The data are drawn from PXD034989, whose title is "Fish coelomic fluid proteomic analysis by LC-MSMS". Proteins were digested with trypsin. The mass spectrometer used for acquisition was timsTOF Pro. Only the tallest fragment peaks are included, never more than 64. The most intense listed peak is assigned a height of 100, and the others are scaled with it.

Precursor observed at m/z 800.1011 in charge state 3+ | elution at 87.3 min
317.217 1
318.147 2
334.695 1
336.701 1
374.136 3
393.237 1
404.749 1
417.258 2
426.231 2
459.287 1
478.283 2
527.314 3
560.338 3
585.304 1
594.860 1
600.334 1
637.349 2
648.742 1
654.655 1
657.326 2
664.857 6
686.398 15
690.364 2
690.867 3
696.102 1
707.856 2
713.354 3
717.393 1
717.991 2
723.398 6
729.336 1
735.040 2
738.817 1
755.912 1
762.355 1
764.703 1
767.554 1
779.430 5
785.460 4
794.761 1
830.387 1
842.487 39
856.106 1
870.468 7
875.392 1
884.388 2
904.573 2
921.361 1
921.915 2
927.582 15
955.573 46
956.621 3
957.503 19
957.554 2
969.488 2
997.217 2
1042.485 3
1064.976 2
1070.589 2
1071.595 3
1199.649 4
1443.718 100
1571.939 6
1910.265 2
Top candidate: RIFPTAVGLPM[+15.9949]ELSFYTAAVAK (confidence 0.99)
Mass error: +2.0 ppm
Matched intensity: 79%
Observed mass: 2397.281 Da
Stretches of unproven order: R1-F3, P4-A6, P10-M11, V20-K22
What each peak is: 317.217 = y3 | 334.695 = b6-H2O++ | 374.136 = internal-PM[+15.9949]E | 393.237 = b7++ | 417.258 = b3 | 426.231 = internal-PTAVG | 459.287 = y5 | 478.283 = b9++ | 560.338 = y6 | 600.334 = b11++ | 664.857 = b12++ | 686.398 = b6 | 713.354 = y13-H2O++ | 723.398 = y7 | 755.912 = b14-H2O++ | 785.460 = b7 | 842.487 = b8 | 870.468 = y8 | 927.582 = a9 | 955.573 = b9 | 957.503 = y9 | 1070.589 = y10 | 1199.649 = b11 | 1443.718 = y13